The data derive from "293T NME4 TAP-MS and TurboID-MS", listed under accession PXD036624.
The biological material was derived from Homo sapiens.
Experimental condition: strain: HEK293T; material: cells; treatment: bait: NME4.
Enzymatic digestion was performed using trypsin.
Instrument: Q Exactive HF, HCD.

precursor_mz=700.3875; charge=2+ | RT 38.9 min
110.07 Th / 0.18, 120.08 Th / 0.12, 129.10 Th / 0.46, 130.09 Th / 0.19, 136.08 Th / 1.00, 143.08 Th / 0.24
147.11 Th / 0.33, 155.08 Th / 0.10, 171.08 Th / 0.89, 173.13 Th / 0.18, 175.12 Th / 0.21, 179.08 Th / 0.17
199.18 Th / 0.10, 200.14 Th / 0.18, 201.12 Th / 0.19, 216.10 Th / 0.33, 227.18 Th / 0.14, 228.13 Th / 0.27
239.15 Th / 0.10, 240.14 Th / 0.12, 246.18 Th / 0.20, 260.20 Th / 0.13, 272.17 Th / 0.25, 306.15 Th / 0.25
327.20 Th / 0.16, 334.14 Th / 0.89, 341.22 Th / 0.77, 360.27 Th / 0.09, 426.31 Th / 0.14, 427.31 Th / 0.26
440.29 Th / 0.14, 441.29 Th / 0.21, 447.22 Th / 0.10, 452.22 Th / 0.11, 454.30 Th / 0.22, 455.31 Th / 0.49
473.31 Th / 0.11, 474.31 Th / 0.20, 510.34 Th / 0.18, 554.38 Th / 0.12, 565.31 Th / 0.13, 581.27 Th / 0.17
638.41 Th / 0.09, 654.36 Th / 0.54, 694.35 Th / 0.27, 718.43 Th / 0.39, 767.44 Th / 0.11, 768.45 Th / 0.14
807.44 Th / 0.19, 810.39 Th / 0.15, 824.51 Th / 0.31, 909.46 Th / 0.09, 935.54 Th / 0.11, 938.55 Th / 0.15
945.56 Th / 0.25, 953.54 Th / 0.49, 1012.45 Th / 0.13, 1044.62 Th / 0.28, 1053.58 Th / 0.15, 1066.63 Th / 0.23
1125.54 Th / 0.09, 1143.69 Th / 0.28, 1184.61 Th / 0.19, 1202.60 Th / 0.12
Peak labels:
* 110.07 = Imm-H
* 129.10 = y1-H2O
* 130.09 = y1-NH3
* 136.08 = Imm-Y
* 143.08 = a2
* 147.11 = y1
* 171.08 = b2
* 260.20 = y2
* 306.15 = a3
* 334.14 = b3
* 447.22 = b4
* 452.22 = SVQH internal
* 510.34 = y4
* 824.51 = y7
* 935.54 = y8-H2O
* 953.54 = y8
* 1066.63 = y9
Candidate: (+26)-SGYIESVQHILK - 0.75; something unlisted - 0.25